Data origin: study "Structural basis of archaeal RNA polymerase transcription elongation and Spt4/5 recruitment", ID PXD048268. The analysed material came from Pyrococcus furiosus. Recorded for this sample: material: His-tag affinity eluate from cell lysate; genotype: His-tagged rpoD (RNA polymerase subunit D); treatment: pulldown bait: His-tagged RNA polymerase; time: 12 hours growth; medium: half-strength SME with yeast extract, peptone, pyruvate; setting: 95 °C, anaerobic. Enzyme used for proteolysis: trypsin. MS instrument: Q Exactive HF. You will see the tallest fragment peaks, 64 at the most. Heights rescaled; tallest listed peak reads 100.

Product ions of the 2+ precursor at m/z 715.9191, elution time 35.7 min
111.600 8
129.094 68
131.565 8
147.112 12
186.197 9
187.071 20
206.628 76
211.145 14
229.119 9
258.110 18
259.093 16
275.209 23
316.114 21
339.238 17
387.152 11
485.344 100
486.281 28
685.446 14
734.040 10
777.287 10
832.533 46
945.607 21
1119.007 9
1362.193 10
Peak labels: y1 +K (147.112), y2 +K (275.209), y4 +PI (485.344), y7 +FTV (832.533), y8 +I (945.607), b3 +AGE (258.110), b4 +E (387.152), internal GEE (316.114), internal PIK (339.238)
Peptide: AGEEVIFTVPIKK
Confidence in the match: secure
Modified residues: none
Formula: C67H111N15O19
Calculated mass: 1429.8181 Da
Intensity explained: 46%
Taxon: Pyrococcus furiosus
Observed mass: 1429.824 Da